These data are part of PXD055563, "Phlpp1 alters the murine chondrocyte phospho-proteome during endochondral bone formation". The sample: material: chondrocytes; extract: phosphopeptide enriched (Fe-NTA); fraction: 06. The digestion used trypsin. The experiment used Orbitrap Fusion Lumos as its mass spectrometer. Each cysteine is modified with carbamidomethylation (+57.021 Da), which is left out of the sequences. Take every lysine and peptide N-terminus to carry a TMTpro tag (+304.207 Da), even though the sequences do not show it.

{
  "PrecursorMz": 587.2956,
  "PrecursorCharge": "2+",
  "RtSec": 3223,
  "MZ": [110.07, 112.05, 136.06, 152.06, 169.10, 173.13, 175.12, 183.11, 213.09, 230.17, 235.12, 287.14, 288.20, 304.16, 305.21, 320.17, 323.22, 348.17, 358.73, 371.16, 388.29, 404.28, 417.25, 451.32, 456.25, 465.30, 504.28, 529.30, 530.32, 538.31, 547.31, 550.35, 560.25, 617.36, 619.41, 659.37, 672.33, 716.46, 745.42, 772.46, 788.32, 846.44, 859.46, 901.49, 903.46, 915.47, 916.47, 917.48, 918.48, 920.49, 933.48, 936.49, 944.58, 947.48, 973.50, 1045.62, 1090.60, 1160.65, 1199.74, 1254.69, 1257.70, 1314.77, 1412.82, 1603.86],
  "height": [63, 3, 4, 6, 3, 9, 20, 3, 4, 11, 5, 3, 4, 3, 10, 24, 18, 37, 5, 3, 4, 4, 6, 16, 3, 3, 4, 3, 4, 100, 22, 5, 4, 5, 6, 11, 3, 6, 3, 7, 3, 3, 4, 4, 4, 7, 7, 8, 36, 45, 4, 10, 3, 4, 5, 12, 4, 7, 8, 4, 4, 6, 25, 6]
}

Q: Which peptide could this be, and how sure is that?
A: VGS(+79.97)EIER 99%

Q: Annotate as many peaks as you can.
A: 175.12 y1+, 287.14 y2-NH3+, 304.16 y2+, 305.21 cleaved tag, 404.28 b1+, 417.25 y3+, 530.32 b3-H3PO4+, 538.31 prec-H3PO4++, 659.37 b4-H3PO4+, 672.33 y6-H3PO4+, 772.46 b5-H3PO4+, 901.49 b6-H3PO4+

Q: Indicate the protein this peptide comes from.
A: Heterogeneous nuclear ribonucleoprotein M (Hnrnpm, Q9D0E1), residues 429 to 435.

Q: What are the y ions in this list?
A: y1, y2 and y3.

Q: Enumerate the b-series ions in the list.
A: b1.

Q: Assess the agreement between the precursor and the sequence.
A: The expected m/z is 587.2954, making the error +0.3 ppm.